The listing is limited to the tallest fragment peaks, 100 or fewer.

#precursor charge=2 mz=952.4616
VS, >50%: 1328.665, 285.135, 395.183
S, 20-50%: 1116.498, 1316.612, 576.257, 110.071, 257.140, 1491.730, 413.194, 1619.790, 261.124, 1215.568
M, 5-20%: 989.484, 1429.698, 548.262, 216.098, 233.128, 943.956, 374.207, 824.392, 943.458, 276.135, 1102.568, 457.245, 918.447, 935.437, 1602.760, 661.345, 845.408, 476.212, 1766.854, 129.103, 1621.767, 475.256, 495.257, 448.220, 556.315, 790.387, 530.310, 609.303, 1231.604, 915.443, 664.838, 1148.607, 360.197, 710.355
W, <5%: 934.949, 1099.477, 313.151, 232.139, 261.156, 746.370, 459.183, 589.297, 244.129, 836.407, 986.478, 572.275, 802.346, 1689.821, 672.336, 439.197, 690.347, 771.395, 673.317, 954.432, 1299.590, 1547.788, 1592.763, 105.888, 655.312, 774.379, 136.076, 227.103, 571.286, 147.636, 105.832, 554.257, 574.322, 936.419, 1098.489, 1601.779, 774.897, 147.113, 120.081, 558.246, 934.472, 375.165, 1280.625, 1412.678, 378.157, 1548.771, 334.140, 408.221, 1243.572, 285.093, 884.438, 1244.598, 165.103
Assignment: HFQYPEIAQEMGIQGR, probability 99%
PTMs: none
Chemical formula: C84H126N24O25S
Theoretical neutral mass: 1902.9047 Da
Precursor error: +2.1 ppm
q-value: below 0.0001
From protein: TonB family protein (Celly_1880, F0RCK6)
Residues: 163-178
Species: Cellulophaga lytica
Measured neutral mass: 1902.909 Da
Annotated peaks: 110.071 imm H; 120.081 imm F; 136.076 imm Y; 227.103 int PE; 232.139 y2; 233.128 int YP-CO; 257.140 a2; 261.124 int YP; 276.135 int FQ; 285.135 b2; 360.197 y3; 395.183 b3-H2O; 413.194 b3; 439.197 int FQY; 530.310 y5; 548.262 a4; 558.246 b4-H2O; 576.257 b4; 661.345 y6; 664.838 y12++; 673.317 b5; 746.370 y13++; 790.387 y7; 802.346 b6; 915.443 b7; 918.447 y8; 943.458 p-H2O++; 943.956 p-NH3++; 986.478 b8; 989.484 y9; 1102.568 y10; 1231.604 y11; 1243.572 b10; 1328.665 y12; 1491.730 y13; 1601.779 y14-H2O; 1602.760 y14-NH3; 1619.790 y14; 1766.854 y15

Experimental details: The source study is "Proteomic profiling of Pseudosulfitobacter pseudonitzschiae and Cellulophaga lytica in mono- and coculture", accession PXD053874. Species in the dataset: Cellulophaga lytica and Pseudosulfitobacter pseudonitzschiae. Sample details: material: cells from agar colonies; medium: RMAR agar (1.2% agar). Enzymatic digestion was performed using trypsin. Spectra were recorded on Orbitrap Exploris 480 using HCD fragmentation.